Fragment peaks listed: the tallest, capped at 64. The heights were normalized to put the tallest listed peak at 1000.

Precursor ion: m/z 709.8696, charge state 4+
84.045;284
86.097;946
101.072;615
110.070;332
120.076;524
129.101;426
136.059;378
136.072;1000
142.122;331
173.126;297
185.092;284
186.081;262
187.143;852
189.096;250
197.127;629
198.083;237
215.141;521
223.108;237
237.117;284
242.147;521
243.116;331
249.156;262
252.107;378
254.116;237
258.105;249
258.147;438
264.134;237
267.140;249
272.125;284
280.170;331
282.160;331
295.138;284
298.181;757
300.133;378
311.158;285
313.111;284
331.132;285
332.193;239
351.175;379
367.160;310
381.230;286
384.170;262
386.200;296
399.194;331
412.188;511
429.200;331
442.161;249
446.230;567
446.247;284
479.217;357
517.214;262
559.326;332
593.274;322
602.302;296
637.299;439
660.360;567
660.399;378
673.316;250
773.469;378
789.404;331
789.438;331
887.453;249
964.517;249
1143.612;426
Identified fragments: 332.193 is y3 +GQK | 446.230 is y4 +N | 559.326 is y5 +L | 660.360 is y6 +T | 1143.612 is y11 | 215.141 is b2 +LT | 887.453 is b8 | 129.101 is y1-H2O | 258.147 is y2-NH3 | 197.127 is b2-H2O | 298.181 is b3-H2O | 187.143 is a2 | 300.133 is internal NGQ | 84.045 is imm Q-NH3 | 86.097 is imm L/I | 101.072 is imm Q
What it could be: {"LTTLQDNTITTSLQYANGQITLNGQK": "90%"}
Calculated mass: 2835.4614 Da; Explained intensity: 34%; Bonds covered: 7 of 25; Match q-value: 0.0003; Species: Escherichia coli; Neutral mass: 2835.449 Da

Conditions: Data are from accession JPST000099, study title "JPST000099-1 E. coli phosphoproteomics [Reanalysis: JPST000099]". The sample was taken from Escherichia coli. Digestion protease: trypsin. MS instrument: TripleTOF 5600.